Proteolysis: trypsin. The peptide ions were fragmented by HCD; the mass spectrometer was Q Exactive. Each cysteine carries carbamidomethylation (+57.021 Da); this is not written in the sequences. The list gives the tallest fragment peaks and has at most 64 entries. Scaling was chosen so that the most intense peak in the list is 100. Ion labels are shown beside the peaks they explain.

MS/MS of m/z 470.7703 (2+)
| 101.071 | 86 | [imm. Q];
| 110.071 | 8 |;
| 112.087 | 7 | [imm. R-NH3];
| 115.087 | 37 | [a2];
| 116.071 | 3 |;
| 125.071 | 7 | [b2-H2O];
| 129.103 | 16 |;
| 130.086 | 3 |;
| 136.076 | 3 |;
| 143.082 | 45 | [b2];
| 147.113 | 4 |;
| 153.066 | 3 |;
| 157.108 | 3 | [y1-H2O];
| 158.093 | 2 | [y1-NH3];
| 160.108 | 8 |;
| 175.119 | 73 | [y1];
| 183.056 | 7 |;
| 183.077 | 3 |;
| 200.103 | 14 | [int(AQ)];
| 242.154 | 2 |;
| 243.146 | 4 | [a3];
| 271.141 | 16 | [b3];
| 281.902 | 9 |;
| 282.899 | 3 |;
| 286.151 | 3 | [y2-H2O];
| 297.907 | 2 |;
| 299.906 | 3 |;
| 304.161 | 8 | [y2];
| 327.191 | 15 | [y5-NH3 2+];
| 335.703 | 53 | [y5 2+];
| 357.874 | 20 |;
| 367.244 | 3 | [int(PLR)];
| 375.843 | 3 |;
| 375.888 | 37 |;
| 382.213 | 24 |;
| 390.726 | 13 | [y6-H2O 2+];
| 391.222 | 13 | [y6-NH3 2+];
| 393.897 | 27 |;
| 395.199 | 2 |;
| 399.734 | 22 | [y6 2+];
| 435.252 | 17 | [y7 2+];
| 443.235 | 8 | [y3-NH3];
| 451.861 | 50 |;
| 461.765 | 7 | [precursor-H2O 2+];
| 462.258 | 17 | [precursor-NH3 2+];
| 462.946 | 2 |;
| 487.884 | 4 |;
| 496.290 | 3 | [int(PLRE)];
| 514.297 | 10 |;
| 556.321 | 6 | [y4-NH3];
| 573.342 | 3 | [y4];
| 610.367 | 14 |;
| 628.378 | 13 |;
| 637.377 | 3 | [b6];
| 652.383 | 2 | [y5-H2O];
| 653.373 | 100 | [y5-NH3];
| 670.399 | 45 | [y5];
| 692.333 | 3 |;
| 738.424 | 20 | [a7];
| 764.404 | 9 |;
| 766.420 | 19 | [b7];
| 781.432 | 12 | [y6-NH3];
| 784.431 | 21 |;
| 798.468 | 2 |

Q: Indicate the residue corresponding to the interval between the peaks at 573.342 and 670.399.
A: Gap: 97.057 | Match: proline (P) | Residue mass: 97.053

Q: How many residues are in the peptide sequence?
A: The peptide has 8 residues.

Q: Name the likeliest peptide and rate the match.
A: AAQPLRER
Probability: 99%

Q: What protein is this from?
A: Apolipoprotein E (NOP53, A0ABI7Y5R7), residues 430 to 437.

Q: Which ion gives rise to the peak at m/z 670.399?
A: The ion y5 gives the peak at m/z 670.399; it corresponds to the last 5 residues (PLRER), charge 1+.

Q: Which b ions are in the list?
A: b2, b3, b6 and b7.